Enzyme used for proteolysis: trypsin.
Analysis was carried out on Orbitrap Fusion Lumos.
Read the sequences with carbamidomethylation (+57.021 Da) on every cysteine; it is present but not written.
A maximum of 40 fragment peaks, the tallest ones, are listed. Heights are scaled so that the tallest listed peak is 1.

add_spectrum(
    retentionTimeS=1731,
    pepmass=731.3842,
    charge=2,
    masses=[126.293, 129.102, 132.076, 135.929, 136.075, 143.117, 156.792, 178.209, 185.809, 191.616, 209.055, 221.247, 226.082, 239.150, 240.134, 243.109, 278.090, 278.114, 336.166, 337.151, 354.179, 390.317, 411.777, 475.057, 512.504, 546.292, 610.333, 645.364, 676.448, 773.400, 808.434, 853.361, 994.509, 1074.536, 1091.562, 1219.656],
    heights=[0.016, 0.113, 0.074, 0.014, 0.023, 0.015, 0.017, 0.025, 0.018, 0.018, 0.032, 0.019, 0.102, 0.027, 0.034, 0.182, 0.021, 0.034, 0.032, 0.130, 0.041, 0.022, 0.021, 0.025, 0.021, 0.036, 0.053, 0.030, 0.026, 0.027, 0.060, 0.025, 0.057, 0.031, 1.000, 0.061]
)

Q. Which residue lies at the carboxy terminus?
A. That is arginine (R).

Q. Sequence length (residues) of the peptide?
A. 12 residues long.

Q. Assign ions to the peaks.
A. [(645.364, "y6"), (808.434, "y7"), (994.509, "y8"), (1091.562, "y9"), (1219.656, "y10"), (610.333, "y10++"), (243.109, "b2"), (1074.536, "y9-NH3"), (226.082, "b2-NH3"), (354.179, "b3-NH3"), (773.400, "internal PWYVNI"), (136.075, "immonium Y")]

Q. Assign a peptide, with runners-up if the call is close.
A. NQKPWYVNIGSR
Certainty: 0.99

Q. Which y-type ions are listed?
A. y6, y7, y8, y9 and y10.

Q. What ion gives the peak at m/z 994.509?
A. It is y8 at m/z 994.509: the last 8 residues (WYVNIGSR), charge 1+.

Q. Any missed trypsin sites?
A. Count: 0.

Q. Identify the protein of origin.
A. Uncharacterized protein (Fjoh_2059, A5FI83), residues 970 to 981.